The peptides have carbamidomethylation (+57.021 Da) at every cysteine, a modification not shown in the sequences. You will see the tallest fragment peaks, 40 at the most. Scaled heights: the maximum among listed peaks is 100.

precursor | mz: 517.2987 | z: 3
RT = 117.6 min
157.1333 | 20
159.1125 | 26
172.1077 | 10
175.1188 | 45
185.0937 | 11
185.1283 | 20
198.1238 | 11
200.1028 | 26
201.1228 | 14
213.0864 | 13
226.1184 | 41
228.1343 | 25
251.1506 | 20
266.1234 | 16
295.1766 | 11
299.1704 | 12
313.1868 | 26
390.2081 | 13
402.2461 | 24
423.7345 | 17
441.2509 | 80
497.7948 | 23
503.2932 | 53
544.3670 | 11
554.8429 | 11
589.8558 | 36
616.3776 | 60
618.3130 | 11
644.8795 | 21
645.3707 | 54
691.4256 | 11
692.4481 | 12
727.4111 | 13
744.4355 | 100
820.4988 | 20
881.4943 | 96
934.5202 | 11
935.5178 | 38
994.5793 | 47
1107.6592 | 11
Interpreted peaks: internal AI-28 157.1333, internal QA-28 172.1077, y1 175.1188, internal AI 185.1283, internal QA 200.1028, b3-18 226.1184, internal VQ 228.1343, internal IH 251.1506, internal HQ 266.1234, internal VQA 299.1704, internal QAI 313.1868, y4 402.2461, y8^2+ 441.2509, y9^2+ 497.7948, y5 503.2932, y11^2+ 589.8558, y6 616.3776, y12-18^2+ 644.8795, y12-17^2+ 645.3707, y7-17 727.4111, y7 744.4355, y8 881.4943, y9 994.5793, y10 1107.6592
Candidates:
* GSVQAIIHQLTGGIR (very high, 99%)
Precursor mass error: +0.4 ppm; Bonds covered: 9 of 14; Source protein: Inosine-5'-monophosphate dehydrogenase (guaB, Q1LND2); Measured neutral mass: 1548.874 Da; Order not shown by the fragments: G1-Q4, G12-I14

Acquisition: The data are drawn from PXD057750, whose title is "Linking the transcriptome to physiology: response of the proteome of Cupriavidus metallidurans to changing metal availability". The origin of the sample is Cupriavidus metallidurans CH34. Sample conditions: medium: Tris-buffered mineral salt medium with sodium gluconate. For digestion, trypsin was used. Note that the data were acquired on Orbitrap Exploris 480 with HCD fragmentation.